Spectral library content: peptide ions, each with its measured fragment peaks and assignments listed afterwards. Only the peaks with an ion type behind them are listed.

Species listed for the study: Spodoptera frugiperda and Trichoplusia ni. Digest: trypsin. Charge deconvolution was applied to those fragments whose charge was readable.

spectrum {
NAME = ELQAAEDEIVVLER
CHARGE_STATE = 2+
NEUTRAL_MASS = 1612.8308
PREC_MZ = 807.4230
(172.108, 112) = int(QA-CO) | (173.092, 173) = int(AE-CO)
(175.119, 832) = y1+ | (200.103, 199) = int(QA)
(201.087, 160) = int(AE) | (214.155, 383) = int(LQ-CO)
(215.139, 624) = a2+ | (225.123, 483) = b2-H2O+
(242.150, 340) = int(LQ) | (243.133, 197) = b2+
(304.161, 934) = y2+ | (353.181, 945) = b3-H2O+
(371.192, 356) = b3+ | (417.246, 359) = y3+
(424.219, 325) = b4-H2O+ | (495.258, 120) = b5-H2O+
(516.313, 340) = y4+ | (615.383, 235) = y5+
(728.465, 299) = y6+ | (857.509, 470) = y7+
(972.535, 622) = y8+ | (1083.564, 147) = y9-H2O+
(1101.578, 818) = y9+ | (1172.615, 1000) = y10+
(1243.652, 875) = y11+ | (1353.701, 234) = y12-H2O+
(1371.706, 112) = y12+
}
Confidence in the match: 99%

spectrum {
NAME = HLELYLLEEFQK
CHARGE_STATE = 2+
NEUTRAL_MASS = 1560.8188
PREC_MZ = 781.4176
(110.072, 1000) = immonium H | (120.081, 478) = immonium F
(129.102, 200) = y1-H2O+ | (130.086, 133) = y1-NH3+
(136.076, 125) = immonium Y | (147.113, 177) = y1+
(223.155, 686) = a2+ | (251.150, 691) = b2+
(257.161, 94) = y2-H2O+ | (258.144, 185) = y2-NH3+
(275.170, 96) = y2+ | (356.218, 78) = int(LEL)
(362.182, 349) = b3-H2O+ | (380.193, 153) = b3+
(422.240, 160) = y3+ | (493.279, 115) = b4+
(551.283, 113) = y4+ | (656.339, 160) = b5+
(680.325, 96) = y5+ | (769.422, 203) = b6+
(793.408, 96) = y6+ | (882.513, 96) = b7+
(906.496, 73) = y7+ | (1069.559, 79) = y8+
(1140.590, 82) = b9+ | (1311.681, 103) = y10+
}
Confidence in the match: 99%

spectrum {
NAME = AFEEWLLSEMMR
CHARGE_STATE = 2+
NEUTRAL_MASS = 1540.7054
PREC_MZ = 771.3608
(120.081, 1000) = immonium F | (158.093, 59) = y1-NH3+
(159.092, 248) = immonium W | (173.128, 812) = int(LS-CO)
(175.119, 357) = y1+ | (191.118, 735) = a2+
(199.180, 274) = int(LL-CO) | (201.123, 376) = int(LS)
(219.113, 439) = b2+ | (227.176, 185) = int(LL)
(241.082, 81) = int(EE-H2O) | (259.092, 163) = int(EE)
(277.119, 119) = int(FE) | (289.133, 53) = y2-NH3+
(306.159, 62) = y2+ | (348.156, 140) = b3+
(406.161, 78) = int(FEE) | (427.161, 63) = int(EEW-H2O)
(437.200, 174) = y3+ | (445.168, 73) = int(EEW)
(477.197, 66) = b4+ | (566.242, 110) = y4+
(653.272, 552) = y5+ | (766.358, 726) = y6+
(879.440, 654) = y7+ | (1065.521, 549) = y8+
(1194.561, 294) = y9+ | (1323.605, 212) = y10+
}
Confidence in the match: 99%

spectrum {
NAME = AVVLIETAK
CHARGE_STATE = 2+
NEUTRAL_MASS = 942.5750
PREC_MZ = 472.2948
(129.102, 388) = y1-H2O+ | (130.086, 331) = y1-NH3+
(143.118, 1000) = a2+ | (147.113, 575) = y1+
(171.113, 535) = b2+ | (185.165, 219) = int(VL-CO)
(199.180, 73) = int(LI-CO) | (213.160, 166) = int(VL)
(215.139, 42) = int(IE-CO) | (218.150, 93) = y2+
(227.175, 77) = int(LI) | (243.133, 57) = int(IE)
(270.181, 131) = b3+ | (272.160, 236) = y5-H2O++
(319.197, 238) = y3+ | (344.181, 43) = int(IET)
(430.231, 97) = y4-H2O+ | (448.241, 182) = y4+
(561.324, 341) = y5+ | (674.408, 299) = y6+
(773.476, 281) = y7+
}
Confidence in the match: 99%